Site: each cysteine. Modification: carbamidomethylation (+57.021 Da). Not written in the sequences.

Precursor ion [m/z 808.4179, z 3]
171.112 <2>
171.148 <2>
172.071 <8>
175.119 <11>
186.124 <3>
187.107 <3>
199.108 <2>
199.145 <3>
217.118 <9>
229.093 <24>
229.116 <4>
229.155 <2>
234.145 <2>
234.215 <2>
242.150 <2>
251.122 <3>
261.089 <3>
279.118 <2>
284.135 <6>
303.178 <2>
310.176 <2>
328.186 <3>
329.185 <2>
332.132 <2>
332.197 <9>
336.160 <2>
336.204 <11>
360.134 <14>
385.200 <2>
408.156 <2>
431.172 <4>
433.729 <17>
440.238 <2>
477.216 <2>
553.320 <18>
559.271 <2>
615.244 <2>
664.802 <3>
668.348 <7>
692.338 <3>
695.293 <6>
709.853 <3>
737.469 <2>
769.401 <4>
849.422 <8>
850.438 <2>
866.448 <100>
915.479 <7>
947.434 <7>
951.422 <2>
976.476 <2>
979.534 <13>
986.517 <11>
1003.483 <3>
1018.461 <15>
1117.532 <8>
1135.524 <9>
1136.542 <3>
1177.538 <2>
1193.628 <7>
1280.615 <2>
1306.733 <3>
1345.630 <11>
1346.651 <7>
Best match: (+43.01)-AGGMATTGKEAVLDVIPTDIHQR
Chance of being right: 99%
Modifications: carbamylation on the N-terminus
Chemical formula: C102H171N31O35S
Calculated mass: 2422.2275 Da
Explained intensity: 68%
Bond coverage: 17 of 22
From protein: Fructose-1,6-bisphosphatase 1 (FBP1, P09467)
Protein positions: 292-314
Measured neutral mass: 2422.232 Da
Interpreted peaks:
int. AV 171.112
b2 172.071
y1 175.119
int. GK 186.124
int. PT 199.108
b3 229.093
int. LD 229.116
y2 303.178
int. VLD 328.186
b4 360.134
y6++ 385.200
b5 431.172
y7++ 433.729
y3 440.238
y4 553.320
b12++ 559.271
y5 668.348
int. PTDIHQ 692.338
y6 769.401
y7-NH3 849.422
y7 866.448
b10 947.434
y8 979.534
b11 1018.461
b12 1117.532
y10 1193.628
b14 1345.630

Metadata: Origin (species): Homo sapiens. The sample: material: lung tissue; clinical group: lung squamous cell carcinoma tumor; method: label-free LC-MS/MS, Q Exactive, basic reversed-phase fractionation; fraction: bRPLC fraction 09. Proteins were cut into peptides with trypsin. Precursor fragmentation: HCD.